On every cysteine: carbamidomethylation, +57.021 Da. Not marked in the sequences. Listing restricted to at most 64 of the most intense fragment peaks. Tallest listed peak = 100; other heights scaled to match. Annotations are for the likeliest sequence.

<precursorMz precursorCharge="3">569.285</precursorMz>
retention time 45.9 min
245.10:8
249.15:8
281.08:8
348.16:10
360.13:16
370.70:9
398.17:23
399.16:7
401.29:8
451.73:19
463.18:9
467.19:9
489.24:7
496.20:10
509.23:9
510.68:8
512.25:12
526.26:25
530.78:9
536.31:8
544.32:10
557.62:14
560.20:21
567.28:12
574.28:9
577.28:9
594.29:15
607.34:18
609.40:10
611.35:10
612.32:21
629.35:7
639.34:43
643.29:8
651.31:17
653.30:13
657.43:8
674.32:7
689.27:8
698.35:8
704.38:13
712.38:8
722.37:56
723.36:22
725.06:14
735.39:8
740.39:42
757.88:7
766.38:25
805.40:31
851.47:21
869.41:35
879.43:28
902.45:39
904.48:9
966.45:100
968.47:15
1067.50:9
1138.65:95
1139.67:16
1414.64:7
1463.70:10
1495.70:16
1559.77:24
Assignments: 536.31 is y4 | 607.34 is y5 | 722.37 is y6 | 869.41 is y7 | 966.45 is y8 | 1067.50 is y9 | 526.26 is b5 | 639.34 is b6 | 740.39 is b7 | 370.70 is b7++ | 1559.77 is b14 | 805.40 is y7-CH4SO | 902.45 is y8-CH4SO | 1463.70 is y13-NH3 | 509.23 is b5-NH3 | 723.36 is b7-NH3 | 611.35 is a6 | 398.17 is internal PGQD | 463.18 is internal DAEF | 560.20 is internal PM(ox)DAE
Sequence: KPGQDLTPM(ox)DAEFLK (confidence 99%)
Elemental formula: C75H120N18O25S

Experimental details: The proteins had been digested by trypsin. Data were collected on timsTOF Pro.